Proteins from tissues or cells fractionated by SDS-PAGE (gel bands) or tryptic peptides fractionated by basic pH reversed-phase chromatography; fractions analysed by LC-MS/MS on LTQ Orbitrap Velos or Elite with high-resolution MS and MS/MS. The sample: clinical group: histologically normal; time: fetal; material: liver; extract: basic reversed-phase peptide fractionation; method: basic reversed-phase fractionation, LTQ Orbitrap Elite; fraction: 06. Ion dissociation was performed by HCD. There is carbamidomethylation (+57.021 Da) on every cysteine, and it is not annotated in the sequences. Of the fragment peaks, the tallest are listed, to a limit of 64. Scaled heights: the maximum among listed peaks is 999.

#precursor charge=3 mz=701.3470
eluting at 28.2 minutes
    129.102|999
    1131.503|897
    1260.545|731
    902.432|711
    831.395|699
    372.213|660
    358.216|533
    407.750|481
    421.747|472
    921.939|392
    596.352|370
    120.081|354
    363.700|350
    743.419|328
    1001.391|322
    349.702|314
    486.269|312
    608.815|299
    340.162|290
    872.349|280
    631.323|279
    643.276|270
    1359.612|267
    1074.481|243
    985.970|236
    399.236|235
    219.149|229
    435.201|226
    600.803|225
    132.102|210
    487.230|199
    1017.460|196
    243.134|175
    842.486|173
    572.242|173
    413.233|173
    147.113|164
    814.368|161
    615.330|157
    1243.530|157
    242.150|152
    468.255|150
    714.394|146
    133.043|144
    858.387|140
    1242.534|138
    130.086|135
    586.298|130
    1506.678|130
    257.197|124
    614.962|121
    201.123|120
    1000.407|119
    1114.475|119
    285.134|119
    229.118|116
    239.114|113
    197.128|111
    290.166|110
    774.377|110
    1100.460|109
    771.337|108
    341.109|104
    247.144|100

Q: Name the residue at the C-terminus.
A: Leucine or isoleucine, i.e. L/I.

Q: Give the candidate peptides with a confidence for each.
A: KKTTHFVEGGDAGNREDQI
Match probability: 0.99

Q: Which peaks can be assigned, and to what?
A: {"132.102": "y1", "774.377": "y6", "831.395": "y7", "902.432": "y8", "1017.460": "y9", "1074.481": "y10", "1131.503": "y11", "1260.545": "y12", "1359.612": "y13", "1506.678": "y14", "257.197": "b2", "129.102": "b2++", "596.352": "b5", "743.419": "b6", "372.213": "b6++", "842.486": "b7", "421.747": "b7++", "486.269": "b8++", "600.803": "b11++", "921.939": "b17++", "985.970": "b18++", "242.150": "y2-H2O", "243.134": "y2-NH3", "814.368": "y7-NH3", "1114.475": "y11-NH3", "1242.534": "y12-H2O", "290.166": "b5-NH3++", "363.700": "b6-NH3++", "413.233": "b7-NH3++", "201.123": "internal-VE-CO", "219.149": "internal-FV-CO", "229.118": "internal-VE", "239.114": "internal-TH", "247.144": "internal-FV", "285.134": "internal-HF", "340.162": "internal-TTH", "468.255": "internal-KTTH", "487.230": "internal-TTHF", "120.081": "immonium F", "1243.530": "y12-H2O M+1"}

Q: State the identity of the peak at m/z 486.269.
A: The peak at m/z 486.269 comes from b8++, that is, the first 8 residues (KKTTHFVE), charge 2+.

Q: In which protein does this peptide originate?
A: Large ribosomal subunit protein uL30 (RPL7, P18124), residues 222 to 240.

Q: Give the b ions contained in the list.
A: b2, b5, b6, b7, b8, b11, b17 and b18.

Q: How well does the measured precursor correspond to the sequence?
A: Using the theoretical m/z of 701.3469, one obtains an error of +0.2 ppm.